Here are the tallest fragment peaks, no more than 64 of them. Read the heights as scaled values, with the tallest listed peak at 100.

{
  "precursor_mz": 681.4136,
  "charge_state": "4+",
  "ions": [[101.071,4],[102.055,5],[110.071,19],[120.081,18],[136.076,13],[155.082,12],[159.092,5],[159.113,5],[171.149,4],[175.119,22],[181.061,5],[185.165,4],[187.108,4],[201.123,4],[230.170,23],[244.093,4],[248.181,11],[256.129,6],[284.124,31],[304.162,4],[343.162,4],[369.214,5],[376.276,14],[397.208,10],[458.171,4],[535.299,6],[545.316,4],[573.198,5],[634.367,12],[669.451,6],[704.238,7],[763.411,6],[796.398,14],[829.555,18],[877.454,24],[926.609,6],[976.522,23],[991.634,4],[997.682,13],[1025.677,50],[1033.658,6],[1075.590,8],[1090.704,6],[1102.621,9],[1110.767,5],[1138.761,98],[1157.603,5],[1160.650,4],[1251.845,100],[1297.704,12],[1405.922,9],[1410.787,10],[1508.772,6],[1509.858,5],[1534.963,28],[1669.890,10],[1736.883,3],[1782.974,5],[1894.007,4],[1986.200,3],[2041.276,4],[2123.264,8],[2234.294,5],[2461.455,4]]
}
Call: (tmt)-K(tmt)LEPVLLPGEIVVNEVNFVR
Estimated confidence: firm
Elemental formula: C121[13C]8H214N28[15N]2O33 | Monoisotopic mass: 2721.6199 Da | Precursor mass error: +2.0 ppm | Explained intensity: 67% | Source protein: Myotubularin-related protein 10 (MTMR10, Q9NXD2) | Position in protein: 33-52 | Species: Homo sapiens | Order taken from the database: K1-E3, P8-G9, N17-V19
Ion assignments: 102.055 Imm-E, 120.081 Imm-F, 155.082 internal PG, 175.119 y1, 230.170 cleaved tag, 244.093 internal NE, 284.124 internal PGE, 343.162 internal VNE, 397.208 internal LPGE, 535.299 y4, 634.367 y5, 763.411 y6, 829.555 b3, 877.454 y7, 926.609 b4, 976.522 y8, 997.682 a5, 1025.677 b5, 1075.590 y9, 1110.767 a6, 1138.761 b6, 1251.845 b7, 1405.922 b9, 1534.963 b10

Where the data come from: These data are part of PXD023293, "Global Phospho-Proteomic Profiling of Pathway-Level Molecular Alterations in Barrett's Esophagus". The sample was prepared from Homo sapiens. Conditions of this sample: material: esophageal biopsy; multiplexed: Barrett's esophagus, paired adjacent normal and non-Barrett's control biopsies. Digest: trypsin. Instrument | Q Exactive HF-X. Fragments with a clear isotope pattern were recalculated as singly charged ions.